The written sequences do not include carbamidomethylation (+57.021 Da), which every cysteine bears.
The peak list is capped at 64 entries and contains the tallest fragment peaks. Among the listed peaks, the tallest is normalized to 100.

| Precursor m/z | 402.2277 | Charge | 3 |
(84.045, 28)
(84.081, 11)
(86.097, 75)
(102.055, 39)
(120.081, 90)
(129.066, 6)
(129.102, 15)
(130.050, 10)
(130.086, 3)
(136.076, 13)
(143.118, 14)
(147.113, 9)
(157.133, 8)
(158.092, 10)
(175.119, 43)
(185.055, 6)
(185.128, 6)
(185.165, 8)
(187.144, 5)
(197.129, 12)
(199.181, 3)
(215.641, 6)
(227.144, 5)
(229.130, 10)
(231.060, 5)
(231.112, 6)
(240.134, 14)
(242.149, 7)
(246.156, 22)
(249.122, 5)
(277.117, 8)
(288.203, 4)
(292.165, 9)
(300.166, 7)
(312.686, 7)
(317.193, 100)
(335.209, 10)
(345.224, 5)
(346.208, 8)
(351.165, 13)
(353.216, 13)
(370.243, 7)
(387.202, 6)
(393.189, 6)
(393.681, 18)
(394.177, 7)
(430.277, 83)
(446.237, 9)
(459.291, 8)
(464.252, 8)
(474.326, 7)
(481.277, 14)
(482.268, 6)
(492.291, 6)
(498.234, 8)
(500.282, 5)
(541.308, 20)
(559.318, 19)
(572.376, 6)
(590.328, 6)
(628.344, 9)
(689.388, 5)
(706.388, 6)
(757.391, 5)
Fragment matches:
  175.119 y1
  246.156 y2
  317.193 y3
  430.277 y4
  215.641 y4²⁺
  559.318 y5
  706.388 y6
  158.092 y1-NH3
  229.130 y2-NH3
  300.166 y3-NH3
  541.308 y5-H2O
  240.134 b2-H2O
  353.216 b3-H2O
  481.277 b4-H2O
  628.344 b5-H2O
  757.391 b6-H2O
  102.055 a1
  157.133 int. IA-CO
  185.128 int. IA
  242.149 int. LQ
  249.122 int. FE-CO
  277.117 int. FE
  370.243 int. KLQ
  84.045 immonium E-H2O
  84.081 immonium K-NH3
  86.097 immonium L/I
  120.081 immonium F
Top hit: EKLQFEIAAR
Confidence: 99%
Mods: none
Theoretical neutral mass: 1203.6612 Da
Mass error: +0.1 ppm
Explained intensity: 70%
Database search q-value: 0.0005
Protein match: Moesin/ezrin/radixin homolog 1 (PSYICH_LOCUS7310, A0A9P0GAJ8)
Species: Psylliodes chrysocephalus
Stretches of unproven order: E1-Q4

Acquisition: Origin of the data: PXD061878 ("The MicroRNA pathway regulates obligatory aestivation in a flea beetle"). The biological material was derived from Psylliodes chrysocephalus. Recorded for this sample: material: whole body, adult females (pool of 4). Enzymatic digestion was performed using trypsin. Fragment spectra were generated by HCD and measured on Q Exactive.